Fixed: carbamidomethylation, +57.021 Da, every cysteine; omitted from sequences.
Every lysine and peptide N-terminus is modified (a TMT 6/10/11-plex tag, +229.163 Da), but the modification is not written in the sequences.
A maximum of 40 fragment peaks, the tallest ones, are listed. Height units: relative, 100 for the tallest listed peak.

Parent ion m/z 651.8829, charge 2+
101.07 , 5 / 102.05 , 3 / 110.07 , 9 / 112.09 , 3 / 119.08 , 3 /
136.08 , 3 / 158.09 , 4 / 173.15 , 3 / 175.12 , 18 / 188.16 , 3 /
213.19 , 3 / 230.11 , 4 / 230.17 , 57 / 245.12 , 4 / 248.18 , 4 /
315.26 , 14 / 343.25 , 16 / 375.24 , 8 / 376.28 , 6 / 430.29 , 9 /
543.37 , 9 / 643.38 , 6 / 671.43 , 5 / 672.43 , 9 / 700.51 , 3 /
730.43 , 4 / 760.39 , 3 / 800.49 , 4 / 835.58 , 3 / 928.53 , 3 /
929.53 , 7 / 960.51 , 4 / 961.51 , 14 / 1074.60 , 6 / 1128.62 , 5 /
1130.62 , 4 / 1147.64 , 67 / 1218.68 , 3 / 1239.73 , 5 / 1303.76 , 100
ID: ISLQQELSR
ID confidence: 99%
Mods: only the fixed ones
Formula: C53[13C]4H100N15[15N]O18
Error: +0.5 ppm
Intensity explained: 37%
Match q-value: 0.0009
Source protein: Golgin subfamily A member 4 (GOLGA4, Q13439)
Taxon: Homo sapiens
Measured neutral mass: 1301.751 Da
Peaks accounted for:
101.07 , 5 immonium Q / 102.05 , 3 immonium E / 110.07 , 9 unassigned / 112.09 , 3 immonium R-NH3 / 119.08 , 3 unassigned /
136.08 , 3 unassigned / 158.09 , 4 y1-NH3 / 173.15 , 3 unassigned / 175.12 , 18 y1 / 188.16 , 3 unassigned /
213.19 , 3 unassigned / 230.11 , 4 unassigned / 230.17 , 57 intact tag / 245.12 , 4 y2-NH3 / 248.18 , 4 unassigned /
315.26 , 14 a1 / 343.25 , 16 b1 / 375.24 , 8 y3 / 376.28 , 6 unassigned / 430.29 , 9 b2 /
543.37 , 9 b3 / 643.38 , 6 unassigned / 671.43 , 5 b4 / 672.43 , 9 unassigned / 700.51 , 3 unassigned /
730.43 , 4 unassigned / 760.39 , 3 y6 / 800.49 , 4 unassigned / 835.58 , 3 unassigned / 928.53 , 3 b6 /
929.53 , 7 unassigned / 960.51 , 4 y8 / 961.51 , 14 unassigned / 1074.60 , 6 unassigned / 1128.62 , 5 unassigned /
1130.62 , 4 unassigned / 1147.64 , 67 unassigned / 1218.68 , 3 unassigned / 1239.73 , 5 unassigned / 1303.76 , 100 unassigned

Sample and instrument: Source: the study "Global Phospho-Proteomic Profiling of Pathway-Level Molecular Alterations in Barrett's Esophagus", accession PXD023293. Species: Homo sapiens. Experimental condition: material: esophageal biopsy; multiplexed: Barrett's esophagus, paired adjacent normal and non-Barrett's control biopsies. Proteins were proteolysed with trypsin. Which instrument? Q Exactive HF-X. These are deconvoluted peaks, so an ion of higher charge, the precursor included, can appear at its 1+ m/z.